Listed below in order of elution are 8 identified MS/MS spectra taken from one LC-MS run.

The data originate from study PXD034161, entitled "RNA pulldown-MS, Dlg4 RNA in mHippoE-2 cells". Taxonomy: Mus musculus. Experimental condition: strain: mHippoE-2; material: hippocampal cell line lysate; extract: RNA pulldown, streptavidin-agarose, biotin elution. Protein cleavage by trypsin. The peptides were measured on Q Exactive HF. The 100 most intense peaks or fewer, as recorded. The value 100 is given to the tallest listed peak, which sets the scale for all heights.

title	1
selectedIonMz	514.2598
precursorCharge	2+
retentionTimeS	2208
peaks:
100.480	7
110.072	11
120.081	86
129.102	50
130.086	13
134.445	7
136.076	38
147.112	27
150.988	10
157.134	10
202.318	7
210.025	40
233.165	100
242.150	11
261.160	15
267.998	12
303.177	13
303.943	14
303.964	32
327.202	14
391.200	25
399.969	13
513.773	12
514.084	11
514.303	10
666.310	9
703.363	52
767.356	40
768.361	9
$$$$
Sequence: FITSSTPM(+15.99)K, probability 0.99
Molecular formula: C45H74N10O15S | Source protein: FAD-dependent oxidoreductase domain-containing protein 1 (Foxred1, Q3TQB2)
Ions assigned: 120.081 = immonium F, 129.102 = y1-H2O, 130.086 = y1-NH3, 147.112 = y1, 233.165 = a2, 261.160 = b2, 327.202 = y3-CH4SO, 391.200 = y3, 666.310 = y6, 703.363 = y7-CH4SO, 767.356 = y7, 768.361 = y7 isotope

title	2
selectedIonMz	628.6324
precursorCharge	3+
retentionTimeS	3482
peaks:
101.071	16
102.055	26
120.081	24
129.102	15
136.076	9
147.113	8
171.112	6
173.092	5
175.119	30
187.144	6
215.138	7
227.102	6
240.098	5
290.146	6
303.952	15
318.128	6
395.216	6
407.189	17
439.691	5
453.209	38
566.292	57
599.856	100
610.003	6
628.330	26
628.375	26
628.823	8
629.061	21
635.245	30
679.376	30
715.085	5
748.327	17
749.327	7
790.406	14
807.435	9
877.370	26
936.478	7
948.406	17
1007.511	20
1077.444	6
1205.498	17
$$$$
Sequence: SREDM(+15.99)IEAEQIIYDR, probability 0.99
Molecular formula: C78H126N22O30S | Source protein: Proteasome activator complex subunit 4 (Psme4, Q5SSW2)
Ions assigned: 101.071 = immonium Q, 102.055 = immonium E, 136.076 = immonium Y, 175.119 = y1, 290.146 = y2, 318.128 = b5^2, 395.216 = y6-H2O^2, 453.209 = y3, 566.292 = y4, 635.245 = b5, 679.376 = y5, 748.327 = b6, 749.327 = b6 isotope, 790.406 = y6-NH3, 807.435 = y6, 877.370 = b7, 936.478 = y7, 948.406 = b8, 1007.511 = y8, 1077.444 = b9, 1205.498 = b10

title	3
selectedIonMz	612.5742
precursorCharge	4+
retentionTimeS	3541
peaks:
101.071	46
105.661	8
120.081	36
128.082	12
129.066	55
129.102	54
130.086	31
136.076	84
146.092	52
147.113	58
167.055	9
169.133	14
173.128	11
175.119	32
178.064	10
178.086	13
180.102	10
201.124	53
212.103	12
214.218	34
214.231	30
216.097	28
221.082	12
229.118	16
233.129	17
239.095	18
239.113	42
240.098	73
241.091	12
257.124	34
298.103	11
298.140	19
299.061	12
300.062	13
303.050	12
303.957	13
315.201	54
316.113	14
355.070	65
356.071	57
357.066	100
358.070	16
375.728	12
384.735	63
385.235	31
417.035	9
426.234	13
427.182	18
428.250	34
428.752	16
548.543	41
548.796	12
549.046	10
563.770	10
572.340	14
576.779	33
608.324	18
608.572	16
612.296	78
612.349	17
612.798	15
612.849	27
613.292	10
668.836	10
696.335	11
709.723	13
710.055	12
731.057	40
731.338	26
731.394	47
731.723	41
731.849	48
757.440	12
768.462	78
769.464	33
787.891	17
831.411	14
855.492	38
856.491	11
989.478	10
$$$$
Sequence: QQPYQM(+15.99)RPSLYALSPVKEPAK, probability 0.90
Molecular formula: C110H175N29O32S | Source protein: Synaptopodin (Synpo, Q8CC35)
Ions assigned: 101.071 = a1, 129.102 = y1-H2O, 130.086 = y1-NH3, 136.076 = immonium Y, 147.113 = y1, 201.124 = y2-NH3, 239.113 = b2-H2O, 240.098 = b2-NH3, 257.124 = b2, 298.140 = internal EPA, 315.201 = y3, 375.728 = y7-H2O^2, 384.735 = y7^2, 385.235 = y7^2 isotope, 426.234 = y4-H2O, 428.250 = y8^2, 428.752 = y8^2 isotope, 548.543 = y19^4, 548.796 = y19^4 isotope, 549.046 = y19^4 2nd isotope, 572.340 = y5, 608.324 = prec-NH3^4, 608.572 = prec-NH3^4 isotope, 731.057 = y19^3, 731.394 = y19^3 isotope, 731.723 = y19^3 2nd isotope, 731.849 = b12-NH3^2, 768.462 = y7, 769.464 = y7 isotope, 787.891 = b13-H2O^2, 831.411 = b14-H2O^2, 855.492 = y8, 856.491 = y8 isotope

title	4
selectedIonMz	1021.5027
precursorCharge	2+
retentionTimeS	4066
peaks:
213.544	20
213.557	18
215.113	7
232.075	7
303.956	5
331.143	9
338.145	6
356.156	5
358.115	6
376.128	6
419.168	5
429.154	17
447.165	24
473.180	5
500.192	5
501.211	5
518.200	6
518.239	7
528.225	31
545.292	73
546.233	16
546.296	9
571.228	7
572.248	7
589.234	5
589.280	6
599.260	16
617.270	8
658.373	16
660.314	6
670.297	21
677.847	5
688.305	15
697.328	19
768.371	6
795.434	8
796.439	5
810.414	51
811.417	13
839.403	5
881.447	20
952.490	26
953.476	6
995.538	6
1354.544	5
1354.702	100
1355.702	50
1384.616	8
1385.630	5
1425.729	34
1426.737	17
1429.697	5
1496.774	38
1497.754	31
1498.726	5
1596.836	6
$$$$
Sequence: GGTC(+57.02)AVAAPFDTVHIPEATK, probability 0.90
Molecular formula: C89H140N24O29S | Source protein: tRNA (uracil-5-)-methyltransferase homolog A (Trmt2a, Q8BNV1)
Ions assigned: 232.075 = internal C(+57.02)A, 331.143 = internal C(+57.02)AV, 358.115 = b4-H2O, 376.128 = b4, 419.168 = a5, 429.154 = b5-H2O, 447.165 = b5, 518.239 = a6, 528.225 = b6-H2O, 545.292 = y5, 546.233 = b6, 546.296 = y5 isotope, 599.260 = b7-H2O, 617.270 = b7, 658.373 = y6, 660.314 = a8, 670.297 = b8-H2O, 677.847 = y12^2, 688.305 = b8, 697.328 = internal PFDTVH, 795.434 = y7, 796.439 = y7 isotope, 995.538 = y9, 1354.702 = y12, 1355.702 = y12 isotope, 1384.616 = b14, 1385.630 = b14 isotope, 1425.729 = y13, 1426.737 = y13 isotope, 1496.774 = y14

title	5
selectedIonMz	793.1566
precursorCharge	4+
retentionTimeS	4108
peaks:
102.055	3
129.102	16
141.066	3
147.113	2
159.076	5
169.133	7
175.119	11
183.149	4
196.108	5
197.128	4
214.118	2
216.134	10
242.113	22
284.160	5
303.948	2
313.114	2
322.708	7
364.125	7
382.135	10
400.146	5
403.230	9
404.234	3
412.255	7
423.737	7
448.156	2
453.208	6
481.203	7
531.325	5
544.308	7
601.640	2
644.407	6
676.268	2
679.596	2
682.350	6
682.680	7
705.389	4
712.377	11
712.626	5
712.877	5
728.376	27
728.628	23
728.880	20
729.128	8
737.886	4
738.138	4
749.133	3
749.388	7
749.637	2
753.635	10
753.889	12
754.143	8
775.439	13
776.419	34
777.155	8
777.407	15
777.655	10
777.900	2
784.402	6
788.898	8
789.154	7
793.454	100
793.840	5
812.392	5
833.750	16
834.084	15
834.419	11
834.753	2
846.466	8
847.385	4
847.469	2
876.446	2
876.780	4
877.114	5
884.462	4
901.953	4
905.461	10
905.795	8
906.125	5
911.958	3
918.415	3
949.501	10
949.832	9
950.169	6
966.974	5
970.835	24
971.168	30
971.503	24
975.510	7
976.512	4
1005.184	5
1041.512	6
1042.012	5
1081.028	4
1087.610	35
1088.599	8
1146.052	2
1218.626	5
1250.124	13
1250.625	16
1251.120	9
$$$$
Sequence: GTTPVSKPLEDIEARPDM(+15.99)QLESDLKLDR, probability 0.99
Molecular formula: C134H225N37O49S | Source protein: Supervillin (Svil, Q8K4L3)
Ions assigned: 102.055 = immonium E, 141.066 = b2-H2O, 159.076 = b2, 175.119 = y1, 242.113 = b3-H2O, 284.160 = internal PVS, 322.708 = y5^2, 403.230 = y3, 404.234 = y3 isotope, 412.255 = internal PVSK, 423.737 = y7^2, 531.325 = y4, 601.640 = y15^3, 644.407 = y5, 682.350 = y11^2, 728.376 = y25^4, 728.628 = y25^4 isotope, 728.880 = y25^4 2nd isotope, 729.128 = y25^4 3rd isotope, 753.635 = y26^4, 753.889 = y26^4 isotope, 754.143 = y26^4 2nd isotope, 777.155 = prec-CH4SO^4, 777.407 = prec-CH4SO^4 isotope, 777.655 = prec-CH4SO^4 2nd isotope, 777.900 = prec-CH4SO^4 3rd isotope, 788.898 = prec-NH3^4, 789.154 = prec-NH3^4 isotope, 833.750 = y21^3, 834.084 = y21^3 isotope, 834.419 = y21^3 2nd isotope, 834.753 = y21^3 3rd isotope, 846.466 = y7, 847.469 = y7 isotope, 876.446 = y22^3, 876.780 = y22^3 isotope, 877.114 = y22^3 2nd isotope, 901.953 = y15^2, 905.461 = y23^3, 905.795 = y23^3 isotope, 906.125 = y23^3 2nd isotope, 970.835 = y25^3, 971.168 = y25^3 isotope, 971.503 = y25^3 2nd isotope, 975.510 = y8, 976.512 = y8 isotope, 1041.512 = b19^2, 1042.012 = b19^2 isotope, 1088.599 = y9, 1250.124 = y21^2, 1250.625 = y21^2 isotope, 1251.120 = y21^2 2nd isotope

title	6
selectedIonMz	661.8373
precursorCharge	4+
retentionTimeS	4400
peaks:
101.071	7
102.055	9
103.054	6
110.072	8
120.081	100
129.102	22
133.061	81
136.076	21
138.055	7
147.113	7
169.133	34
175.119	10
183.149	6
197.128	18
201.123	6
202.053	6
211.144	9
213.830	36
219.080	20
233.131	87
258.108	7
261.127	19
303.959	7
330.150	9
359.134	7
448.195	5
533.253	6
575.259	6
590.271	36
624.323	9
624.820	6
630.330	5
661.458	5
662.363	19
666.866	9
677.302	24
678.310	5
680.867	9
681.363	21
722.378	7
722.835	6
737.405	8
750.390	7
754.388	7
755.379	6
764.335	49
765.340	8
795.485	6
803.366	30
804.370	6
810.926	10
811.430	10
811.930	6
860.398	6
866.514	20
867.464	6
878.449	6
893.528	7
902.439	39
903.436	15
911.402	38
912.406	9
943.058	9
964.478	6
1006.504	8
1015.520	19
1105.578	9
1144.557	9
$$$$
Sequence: M(+15.99)LPLTEENKHVAQLLFSSGTC(+57.02)PR, probability 0.90
Molecular formula: C114H186N32O36S2 | Source protein: tRNA pseudouridine synthase Pus10 (Pus10, Q9D3U0)
Ions assigned: 101.071 = immonium Q, 102.055 = immonium E, 110.072 = immonium H, 120.081 = immonium F, 175.119 = y1, 183.149 = internal LP-CO, 197.128 = b2-CH4SO, 211.144 = internal LP, 233.131 = a2, 261.127 = b2, 330.150 = y6-H2O^2, 533.253 = y4, 590.271 = y5, 677.302 = y6, 678.310 = y6 isotope, 754.388 = b13^2, 764.335 = y7, 765.340 = y7 isotope, 810.926 = b14^2, 811.430 = b14^2 isotope, 811.930 = b14^2 2nd isotope, 867.464 = b15^2, 911.402 = y8, 912.406 = y8 isotope

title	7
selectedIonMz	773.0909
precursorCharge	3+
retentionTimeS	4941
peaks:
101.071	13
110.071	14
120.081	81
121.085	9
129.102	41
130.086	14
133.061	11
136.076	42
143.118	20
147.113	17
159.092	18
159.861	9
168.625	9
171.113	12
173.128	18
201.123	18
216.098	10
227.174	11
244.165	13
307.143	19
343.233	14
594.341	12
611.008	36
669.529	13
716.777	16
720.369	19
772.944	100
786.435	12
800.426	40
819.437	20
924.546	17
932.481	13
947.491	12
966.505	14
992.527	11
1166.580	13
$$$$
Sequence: KIVAPTVSQINAEFVTQLAC(+57.02)K, probability 0.90
Molecular formula: C103H173N27O31S | Source protein: RNA helicase aquarius (Aqr, Q8CFQ3)
Ions assigned: 101.071 = immonium Q, 120.081 = immonium F, 121.085 = immonium F isotope, 129.102 = y1-H2O, 130.086 = y1-NH3, 147.113 = y1, 307.143 = y2, 720.369 = y6, 819.437 = y7, 924.546 = b9, 966.505 = y8, 1166.580 = y10

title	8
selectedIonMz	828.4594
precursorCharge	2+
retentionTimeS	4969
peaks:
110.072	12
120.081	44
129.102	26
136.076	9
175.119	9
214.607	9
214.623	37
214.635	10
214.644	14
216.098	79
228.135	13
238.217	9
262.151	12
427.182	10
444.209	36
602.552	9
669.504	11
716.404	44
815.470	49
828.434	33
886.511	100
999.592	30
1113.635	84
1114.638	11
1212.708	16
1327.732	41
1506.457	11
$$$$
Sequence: TNLDVNLAVNNLLSR, probability 0.99
Molecular formula: C70H122N22O24 | Source protein: E3 ubiquitin-protein ligase UBR5 (Ubr5, Q80TP3)
Ions assigned: 175.119 = y1, 216.098 = b2, 228.135 = internal NL, 262.151 = y2, 427.182 = b4-NH3, 444.209 = b4, 716.404 = y6, 815.470 = y7, 886.511 = y8, 999.592 = y9, 1113.635 = y10, 1114.638 = y10 isotope, 1212.708 = y11, 1327.732 = y12